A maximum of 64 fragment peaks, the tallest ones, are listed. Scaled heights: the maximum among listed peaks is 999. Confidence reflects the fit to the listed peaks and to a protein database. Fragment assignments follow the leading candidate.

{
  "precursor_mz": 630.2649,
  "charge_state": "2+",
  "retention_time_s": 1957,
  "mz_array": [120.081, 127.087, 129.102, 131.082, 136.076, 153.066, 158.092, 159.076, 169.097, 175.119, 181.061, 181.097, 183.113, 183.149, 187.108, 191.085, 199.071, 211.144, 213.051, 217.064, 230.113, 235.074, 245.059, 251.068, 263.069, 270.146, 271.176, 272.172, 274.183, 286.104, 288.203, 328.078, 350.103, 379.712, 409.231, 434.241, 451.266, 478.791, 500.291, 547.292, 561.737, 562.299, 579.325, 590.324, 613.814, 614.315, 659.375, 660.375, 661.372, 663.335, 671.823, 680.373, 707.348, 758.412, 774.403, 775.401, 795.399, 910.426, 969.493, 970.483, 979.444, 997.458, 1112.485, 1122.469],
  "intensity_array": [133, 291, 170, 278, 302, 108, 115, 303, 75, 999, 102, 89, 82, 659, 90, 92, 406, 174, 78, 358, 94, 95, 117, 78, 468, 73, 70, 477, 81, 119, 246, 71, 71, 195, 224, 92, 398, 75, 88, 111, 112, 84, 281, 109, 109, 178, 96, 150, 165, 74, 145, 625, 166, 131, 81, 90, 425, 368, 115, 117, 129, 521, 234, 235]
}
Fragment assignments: y1 175.119, y2 288.203, y3 451.266, y4 579.325, y5 680.373, y6 795.399, y7 910.426, y8 997.458, y9 1112.485, b2 263.069, b3 350.103, y1-NH3 158.092, y2-NH3 271.176, y3-NH3 434.241, y4-NH3 562.299, y8-H2O 979.444, b2-CH4SO 199.071, b2-H2O 245.059, b3-CH4SO 286.104, a2 235.074, internal-TQ 230.113, imm(Y) 136.076
Rank 1: M[Oxidation]DSDDTQYIR
Posterior probability: 99%
Modified residues: oxidation on M1
Chemical formula: C50H78N14O22S
Monoisotopic mass: 1258.5136 Da
Error: +1.3 ppm
Share of listed intensity explained: 49%
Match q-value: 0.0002
Stretches of unproven order: none

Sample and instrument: Digest: trypsin.